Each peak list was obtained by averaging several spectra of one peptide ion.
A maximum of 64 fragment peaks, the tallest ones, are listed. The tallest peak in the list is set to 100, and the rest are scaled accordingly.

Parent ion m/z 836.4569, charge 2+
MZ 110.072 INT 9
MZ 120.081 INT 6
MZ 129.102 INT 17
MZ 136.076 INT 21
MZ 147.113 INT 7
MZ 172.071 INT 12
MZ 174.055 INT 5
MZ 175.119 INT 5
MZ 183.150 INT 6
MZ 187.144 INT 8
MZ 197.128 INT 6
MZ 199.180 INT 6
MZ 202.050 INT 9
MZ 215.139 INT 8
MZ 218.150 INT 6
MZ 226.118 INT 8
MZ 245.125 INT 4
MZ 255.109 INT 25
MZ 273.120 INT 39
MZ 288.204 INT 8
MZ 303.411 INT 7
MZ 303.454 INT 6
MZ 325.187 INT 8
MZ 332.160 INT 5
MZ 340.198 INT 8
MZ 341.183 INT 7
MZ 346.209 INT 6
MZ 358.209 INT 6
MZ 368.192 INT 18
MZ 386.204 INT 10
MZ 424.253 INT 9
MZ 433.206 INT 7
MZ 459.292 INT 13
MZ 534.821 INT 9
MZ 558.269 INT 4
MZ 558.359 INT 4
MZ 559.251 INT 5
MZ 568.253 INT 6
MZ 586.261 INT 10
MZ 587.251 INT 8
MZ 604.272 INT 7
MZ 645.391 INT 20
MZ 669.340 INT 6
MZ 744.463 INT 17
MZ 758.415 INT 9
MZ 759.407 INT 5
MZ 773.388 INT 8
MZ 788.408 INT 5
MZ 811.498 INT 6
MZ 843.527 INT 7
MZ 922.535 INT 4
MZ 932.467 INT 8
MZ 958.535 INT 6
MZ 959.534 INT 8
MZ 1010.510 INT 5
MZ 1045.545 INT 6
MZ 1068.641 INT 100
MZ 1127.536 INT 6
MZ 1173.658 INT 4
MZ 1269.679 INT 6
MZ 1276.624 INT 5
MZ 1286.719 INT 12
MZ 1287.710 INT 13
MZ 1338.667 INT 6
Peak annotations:
y1 +K 147.113
y2 +A 218.150
y3 +Q 346.209
y4 +L 459.292
y5 +V 558.359
y6 +S 645.391
y7 +V 744.463
y8 +V 843.527
y10 +PQ 1068.641
y10²⁺ 534.821
y11 +W(diox) 1286.719
b2 +GN 172.071
b3 +T 273.120
b4 +L 386.204
b5 +W(diox) 604.272
y1-H2O 129.102
y11-NH3 1269.679
b3-H2O 255.109
b4-H2O 368.192
b5-H2O 586.261
b5-NH3 587.251
a3 245.125
a4 358.209
int. TL-CO 187.144
int. TL-H2O 197.128
int. TL 215.139
int. PQ 226.118
int. PQV 325.187
int. LW(diox) 332.160
int. PQVV 424.253
int. TLW(diox) 433.206
y11+i 1287.710
Likeliest peptide: GNTLW(diox)PQVVSVLQAK (99%)
Theoretical neutral mass: 1670.8992 Da
Matched intensity: 67%
Cleavages seen: 12 of 14
From protein: Outer membrane protein assembly factor BamC (bamC, P0A903)
Protein positions: 113-127

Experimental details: The sample originates from Escherichia coli. Fragmentation | HCD.